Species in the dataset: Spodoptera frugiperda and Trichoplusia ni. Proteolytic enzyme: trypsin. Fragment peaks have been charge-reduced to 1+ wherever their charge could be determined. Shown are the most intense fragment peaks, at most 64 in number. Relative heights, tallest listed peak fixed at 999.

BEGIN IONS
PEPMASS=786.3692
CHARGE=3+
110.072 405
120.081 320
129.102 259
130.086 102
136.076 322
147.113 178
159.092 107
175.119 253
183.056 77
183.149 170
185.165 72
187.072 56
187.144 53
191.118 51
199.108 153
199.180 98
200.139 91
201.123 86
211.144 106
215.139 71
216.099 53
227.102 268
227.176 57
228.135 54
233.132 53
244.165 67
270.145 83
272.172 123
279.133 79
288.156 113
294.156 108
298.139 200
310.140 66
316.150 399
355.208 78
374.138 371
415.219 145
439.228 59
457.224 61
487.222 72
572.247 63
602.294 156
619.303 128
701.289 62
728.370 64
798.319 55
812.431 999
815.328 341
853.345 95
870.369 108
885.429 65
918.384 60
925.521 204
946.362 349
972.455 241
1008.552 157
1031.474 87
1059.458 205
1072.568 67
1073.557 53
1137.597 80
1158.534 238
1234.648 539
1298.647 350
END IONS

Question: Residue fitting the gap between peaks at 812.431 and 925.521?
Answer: The gap is 113.090, which matches leucine or isoleucine (L/I), residue mass 113.084.

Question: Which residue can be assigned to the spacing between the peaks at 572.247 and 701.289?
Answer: The match is glutamate (E): gap 129.042, residue mass 129.043.

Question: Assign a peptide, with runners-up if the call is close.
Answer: VGHYDENMLPEM[Oxidation]LPIYYTR - firm

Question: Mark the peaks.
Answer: {"y6": 812.431, "y10-CH4SO": 1234.648, "imm. H": 110.072, "int. PEM[Oxidation]": 374.138, "y10": 1298.647, "b7": 815.328, "imm. Y": 136.076, "int. PE": 227.102, "a2": 129.102, "y1": 175.119, "b9": 1059.458, "y7": 925.521, "int. LP-CO": 183.149, "y8-CH4SO": 1008.552, "y4": 602.294, "int. PE-CO": 199.108, "b3": 294.156, "int. LP": 211.144, "y9-CH4SO": 1137.597, "int. LPEM[Oxidation]": 487.222, "b5": 572.247, "b6": 701.289, "b4": 457.224, "y3": 439.228}

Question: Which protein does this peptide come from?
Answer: DNA primase (SFRICE_009514, A0A2H1W7Q5, Spodoptera frugiperda), residues 2 to 20; it is shared, with other genes numbering 1.